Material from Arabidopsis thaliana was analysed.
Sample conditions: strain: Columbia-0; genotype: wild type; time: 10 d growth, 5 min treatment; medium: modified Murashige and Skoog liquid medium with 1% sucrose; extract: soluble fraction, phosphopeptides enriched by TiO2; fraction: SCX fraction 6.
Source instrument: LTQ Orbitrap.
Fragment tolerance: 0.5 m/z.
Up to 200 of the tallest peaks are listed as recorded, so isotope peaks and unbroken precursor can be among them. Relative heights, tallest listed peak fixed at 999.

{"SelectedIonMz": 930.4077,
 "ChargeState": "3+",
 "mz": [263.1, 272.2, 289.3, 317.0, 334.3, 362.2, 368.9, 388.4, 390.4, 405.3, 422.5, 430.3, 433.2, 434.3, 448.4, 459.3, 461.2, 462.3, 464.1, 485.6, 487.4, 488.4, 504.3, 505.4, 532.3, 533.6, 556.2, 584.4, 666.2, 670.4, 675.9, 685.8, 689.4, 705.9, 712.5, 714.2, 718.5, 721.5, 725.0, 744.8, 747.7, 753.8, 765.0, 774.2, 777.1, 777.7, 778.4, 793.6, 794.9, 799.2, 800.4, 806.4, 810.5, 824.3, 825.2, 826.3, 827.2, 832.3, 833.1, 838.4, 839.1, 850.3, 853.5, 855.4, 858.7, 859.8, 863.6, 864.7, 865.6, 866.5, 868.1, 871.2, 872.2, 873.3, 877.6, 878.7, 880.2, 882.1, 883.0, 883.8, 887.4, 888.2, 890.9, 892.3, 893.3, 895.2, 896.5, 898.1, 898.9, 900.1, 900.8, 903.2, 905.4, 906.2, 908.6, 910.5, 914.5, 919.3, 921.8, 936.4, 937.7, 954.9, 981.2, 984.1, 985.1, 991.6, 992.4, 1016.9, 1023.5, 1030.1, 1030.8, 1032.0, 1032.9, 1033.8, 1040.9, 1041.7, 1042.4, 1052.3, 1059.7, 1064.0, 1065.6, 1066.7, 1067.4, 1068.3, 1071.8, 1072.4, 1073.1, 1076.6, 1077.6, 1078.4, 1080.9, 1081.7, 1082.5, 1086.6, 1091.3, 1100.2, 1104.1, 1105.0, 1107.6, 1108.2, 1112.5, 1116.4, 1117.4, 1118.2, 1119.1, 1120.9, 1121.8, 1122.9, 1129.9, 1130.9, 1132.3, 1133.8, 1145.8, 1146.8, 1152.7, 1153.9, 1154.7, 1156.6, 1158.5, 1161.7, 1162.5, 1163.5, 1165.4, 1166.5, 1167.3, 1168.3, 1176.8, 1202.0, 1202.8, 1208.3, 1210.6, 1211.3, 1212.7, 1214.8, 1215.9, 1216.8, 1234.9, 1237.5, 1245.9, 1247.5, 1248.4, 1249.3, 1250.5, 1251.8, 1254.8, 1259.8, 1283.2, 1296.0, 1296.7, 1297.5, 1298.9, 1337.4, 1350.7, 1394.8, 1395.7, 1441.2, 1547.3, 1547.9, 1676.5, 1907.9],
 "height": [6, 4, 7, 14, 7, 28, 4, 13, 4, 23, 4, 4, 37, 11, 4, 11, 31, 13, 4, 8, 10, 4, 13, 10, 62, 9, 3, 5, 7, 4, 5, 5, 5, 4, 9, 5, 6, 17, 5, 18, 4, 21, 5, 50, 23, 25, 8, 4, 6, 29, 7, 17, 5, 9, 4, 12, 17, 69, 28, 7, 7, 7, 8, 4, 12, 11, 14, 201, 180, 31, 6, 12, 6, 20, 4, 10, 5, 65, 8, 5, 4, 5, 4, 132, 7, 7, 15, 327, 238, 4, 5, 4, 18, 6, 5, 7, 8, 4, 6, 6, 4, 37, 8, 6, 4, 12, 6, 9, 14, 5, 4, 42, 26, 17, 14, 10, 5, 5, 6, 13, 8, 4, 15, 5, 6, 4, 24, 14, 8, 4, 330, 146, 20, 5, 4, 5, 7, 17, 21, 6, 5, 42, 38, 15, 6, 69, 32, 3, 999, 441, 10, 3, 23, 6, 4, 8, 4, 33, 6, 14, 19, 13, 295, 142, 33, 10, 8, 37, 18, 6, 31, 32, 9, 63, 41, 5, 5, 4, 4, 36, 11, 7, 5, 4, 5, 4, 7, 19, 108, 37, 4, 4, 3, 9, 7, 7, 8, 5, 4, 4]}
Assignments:
1080.9	y18++
1129.9	y19++
1165.4	y20++
777.1	y20+++
1214.8	y21++
362.2	b3
461.2	b4
532.3	b5
1032.0	y18-H3PO4++
1145.8	b11-H3PO4
1210.6	b22-H3PO4++
864.7	y22+++ or b8-H2O
898.1	precursor-H3PO4+++
462.3	b4 isotope
1146.8	b11-H3PO4 isotope
Sequences that fit:
1. VVYVAPPRPPS(ph)PVREGSEEGS(ph)S(ph)PR [toss-up]
2. VVYVAPPRPPS(ph)PVREGS(ph)EEGSS(ph)PR [long shot]
3. VVYVAPPRPPS(ph)PVREGS(ph)EEGS(ph)SPR [long shot]
4. VVYVAPPRPPSPVREGS(ph)EEGS(ph)S(ph)PR [long shot]
The doubt is over which residue is modified.
Protein: Vesicle-associated protein 1-2 (PVA12, Q9SHC8)